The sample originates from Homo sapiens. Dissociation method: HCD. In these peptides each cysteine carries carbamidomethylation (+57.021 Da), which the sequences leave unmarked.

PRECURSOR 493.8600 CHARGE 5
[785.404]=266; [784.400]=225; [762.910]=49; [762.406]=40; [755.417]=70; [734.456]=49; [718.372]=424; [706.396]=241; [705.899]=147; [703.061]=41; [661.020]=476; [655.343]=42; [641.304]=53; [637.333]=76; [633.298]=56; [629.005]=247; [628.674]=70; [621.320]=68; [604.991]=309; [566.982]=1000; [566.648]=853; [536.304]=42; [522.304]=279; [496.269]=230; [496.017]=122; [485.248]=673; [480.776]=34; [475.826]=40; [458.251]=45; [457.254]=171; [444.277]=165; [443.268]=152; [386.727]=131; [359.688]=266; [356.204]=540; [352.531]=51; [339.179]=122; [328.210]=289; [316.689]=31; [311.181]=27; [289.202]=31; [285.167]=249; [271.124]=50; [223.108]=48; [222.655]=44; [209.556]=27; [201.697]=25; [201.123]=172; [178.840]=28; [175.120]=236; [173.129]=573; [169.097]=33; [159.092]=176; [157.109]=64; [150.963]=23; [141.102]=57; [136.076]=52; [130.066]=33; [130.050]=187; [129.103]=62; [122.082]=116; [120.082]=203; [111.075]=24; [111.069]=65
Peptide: RQAEPADMRPEIWIAQELRR, probability 0.90
PTMs: none | Molecular formula: C106H173N35O31S | Theoretical neutral mass: 2464.2757 Da | Precursor mass error: -4.9 ppm | Intensity explained: 57% | Bonds covered: 13 of 19 | Protein match: Bcl-2-like protein 11 (BCL2L11, O43521) | Position in protein: 135-154 | Residues whose order the peaks leave open: R1-Q2, M8-R9, P10-E11, A15-E17, L18-R19
Annotated peaks:
ion	m/z
internal PA-CO	141.102
y1-H2O	157.109
Imm-W	159.092
internal PA	169.097
y1	175.120
y3^2+	222.655
b2	285.167
a3	328.210
b3-NH3	339.179
b3	356.204
y6^2+	386.727
y7^2+	443.268
a4	457.254
b4	485.248
y8^2+	536.304
y13^3+	566.648
y13^3+ M+1	566.982
y14^3+	604.991
y15^3+	628.674
b11^2+	641.304
y16^3+	661.020
y11^2+	705.899
y11^2+ M+1	706.396
y6-NH3	755.417